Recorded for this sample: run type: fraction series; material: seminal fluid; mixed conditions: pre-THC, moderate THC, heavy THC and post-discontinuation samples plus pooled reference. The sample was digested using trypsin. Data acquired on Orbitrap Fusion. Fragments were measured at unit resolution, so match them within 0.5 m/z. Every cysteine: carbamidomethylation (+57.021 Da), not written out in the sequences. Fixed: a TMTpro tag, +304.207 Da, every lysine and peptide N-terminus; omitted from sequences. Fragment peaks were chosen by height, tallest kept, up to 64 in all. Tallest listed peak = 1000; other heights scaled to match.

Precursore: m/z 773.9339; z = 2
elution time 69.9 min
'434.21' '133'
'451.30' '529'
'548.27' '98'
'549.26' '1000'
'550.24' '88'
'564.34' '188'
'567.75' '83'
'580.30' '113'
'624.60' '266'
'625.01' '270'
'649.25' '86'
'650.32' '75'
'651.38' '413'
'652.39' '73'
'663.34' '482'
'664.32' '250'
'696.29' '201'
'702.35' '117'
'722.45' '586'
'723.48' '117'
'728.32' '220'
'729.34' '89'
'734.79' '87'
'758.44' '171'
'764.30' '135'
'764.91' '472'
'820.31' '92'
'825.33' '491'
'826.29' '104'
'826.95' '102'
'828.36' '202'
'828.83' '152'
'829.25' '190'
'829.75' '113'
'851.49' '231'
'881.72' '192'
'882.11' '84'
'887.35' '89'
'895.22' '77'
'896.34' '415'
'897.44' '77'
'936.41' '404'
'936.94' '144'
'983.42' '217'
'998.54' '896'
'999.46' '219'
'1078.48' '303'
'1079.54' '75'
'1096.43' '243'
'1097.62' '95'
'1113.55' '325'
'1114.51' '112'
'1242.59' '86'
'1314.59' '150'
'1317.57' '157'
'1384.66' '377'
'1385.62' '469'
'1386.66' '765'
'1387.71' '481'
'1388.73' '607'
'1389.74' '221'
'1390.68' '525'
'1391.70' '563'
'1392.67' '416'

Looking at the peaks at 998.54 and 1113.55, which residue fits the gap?
gap=115.01; residue=aspartate (D); residue mass=115.03

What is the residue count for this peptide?
Residues: 8.

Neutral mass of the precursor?
Take the m/z, subtract 1.00728, multiply what remains by 2, and you get 1545.853 Da.

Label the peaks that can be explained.
b1 434.21, y1 451.30, b2 549.26, b2 13C 550.24, y2 564.34, y3 651.38, y3 13C 652.39, b3 696.29, y4 722.45, y4 13C 723.48, p-H2O^2 764.91, b4 825.33, b4 13C 826.29, y5 851.49, b5 896.34, b5 13C 897.44, b6 983.42, y6 998.54, y6 13C 999.46, b7-H2O 1078.48, b7-H2O 13C 1079.54, b7 1096.43, b7 13C 1097.62, y7 1113.55, y7 13C 1114.51

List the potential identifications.
EDFEASLK
Match confidence: near certain
Lower-ranked matches: nothing close

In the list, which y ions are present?
y1, y2, y3, y4, y5, y6 and y7.

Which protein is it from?
Thioredoxin domain-containing protein 2 (TXNDC2, A0A5F8A4P9), residues 232 to 239 (shared; other genes: 1).

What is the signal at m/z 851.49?
What appears at m/z 851.49 is y5, namely the last 5 residues (EASLK), charge 1+.